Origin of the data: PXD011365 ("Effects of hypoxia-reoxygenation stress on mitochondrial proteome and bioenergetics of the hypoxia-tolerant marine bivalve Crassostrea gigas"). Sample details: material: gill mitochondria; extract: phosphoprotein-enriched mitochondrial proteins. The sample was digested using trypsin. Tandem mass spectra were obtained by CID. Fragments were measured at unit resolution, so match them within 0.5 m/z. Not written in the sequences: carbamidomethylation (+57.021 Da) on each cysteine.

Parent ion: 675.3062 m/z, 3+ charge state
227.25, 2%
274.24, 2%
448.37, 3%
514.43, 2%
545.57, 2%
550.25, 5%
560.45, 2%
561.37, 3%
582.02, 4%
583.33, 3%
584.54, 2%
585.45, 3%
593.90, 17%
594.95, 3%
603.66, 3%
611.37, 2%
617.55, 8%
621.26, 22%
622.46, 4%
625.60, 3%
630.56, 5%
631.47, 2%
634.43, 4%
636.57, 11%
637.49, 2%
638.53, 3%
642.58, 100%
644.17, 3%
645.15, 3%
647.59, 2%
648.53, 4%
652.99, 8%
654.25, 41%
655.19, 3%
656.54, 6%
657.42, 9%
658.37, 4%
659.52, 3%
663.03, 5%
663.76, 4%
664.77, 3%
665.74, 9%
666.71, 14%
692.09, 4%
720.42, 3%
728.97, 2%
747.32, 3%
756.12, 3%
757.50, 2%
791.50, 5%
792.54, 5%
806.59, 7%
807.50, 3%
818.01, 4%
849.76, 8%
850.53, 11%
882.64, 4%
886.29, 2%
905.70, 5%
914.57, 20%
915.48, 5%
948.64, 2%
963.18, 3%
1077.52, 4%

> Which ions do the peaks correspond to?
| m/z | ion |
|---|---|
| 550.25 | y4 |
| 621.26 | y5 +A |
| 720.42 | y6 +V |
| 791.50 | y7 +A |
| 634.43 | y11++ |
| 806.59 | y14++ +TQD |
| 914.57 | y16++ +ES |
| 963.18 | y17++ +P |
| 757.50 | b7 |
| 886.29 | b8 +E |
| 617.55 | b11++ +M[+15.9949]EA |
| 636.57 | y17-H2O+++ |
| 642.58 | y17+++ or b6 |

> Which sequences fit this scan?
VPESTQDEM[+15.9949]EAAVASCKR (secure, 99%)